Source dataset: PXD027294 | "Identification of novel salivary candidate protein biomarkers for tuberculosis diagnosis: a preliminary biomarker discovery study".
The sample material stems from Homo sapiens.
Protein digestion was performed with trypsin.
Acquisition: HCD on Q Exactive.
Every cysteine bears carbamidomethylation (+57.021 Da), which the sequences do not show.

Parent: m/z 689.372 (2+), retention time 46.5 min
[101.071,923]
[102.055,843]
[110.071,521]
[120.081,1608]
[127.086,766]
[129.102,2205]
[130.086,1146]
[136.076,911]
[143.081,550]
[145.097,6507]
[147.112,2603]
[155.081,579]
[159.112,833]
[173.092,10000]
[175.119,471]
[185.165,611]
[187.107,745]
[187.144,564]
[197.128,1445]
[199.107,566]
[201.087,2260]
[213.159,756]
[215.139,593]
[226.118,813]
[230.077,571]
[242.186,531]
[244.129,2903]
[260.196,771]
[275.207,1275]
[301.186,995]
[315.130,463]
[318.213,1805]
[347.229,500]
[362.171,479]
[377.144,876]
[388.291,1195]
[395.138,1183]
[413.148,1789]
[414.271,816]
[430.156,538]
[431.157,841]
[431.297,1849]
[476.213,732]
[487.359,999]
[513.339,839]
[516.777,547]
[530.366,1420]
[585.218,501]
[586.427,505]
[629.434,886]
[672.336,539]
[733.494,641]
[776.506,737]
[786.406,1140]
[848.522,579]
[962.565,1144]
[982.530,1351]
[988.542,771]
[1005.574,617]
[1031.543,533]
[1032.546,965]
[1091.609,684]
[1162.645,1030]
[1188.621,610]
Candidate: TAAENDFVVLK[Carbamyl]K [fairly confident]
Mods: carbamylation on K11
Elemental formula: C61H100N16O20
Matched intensity: 64%
Bonds covered: 9 of 11
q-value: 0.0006
Species: Homo sapiens
Ions assigned: imm(E) 102.055, imm(F) 120.081, y1-H2O 129.102, y1-NH3 130.086, int. AA 143.081, a2 145.097, y1 147.112, b2-H2O 155.081, b2 173.092, int. VL-CO 185.165, int. AE 201.087, int. VL 213.159, b3-H2O 226.118, int. ND 230.077, b3 244.129, y2-NH3 301.186, int. AEN 315.130, y2 318.213, int. DFV 362.171, int. NDF 377.144, y3-NH3 414.271, int. AEND 430.156, y3 431.297, int. NDFV 476.213, y4-NH3 513.339, y4 530.366, b6-NH3 585.218, y5 629.434, y6 776.506, y8-NH3 988.542, y8 1005.574, y10-NH3 1188.621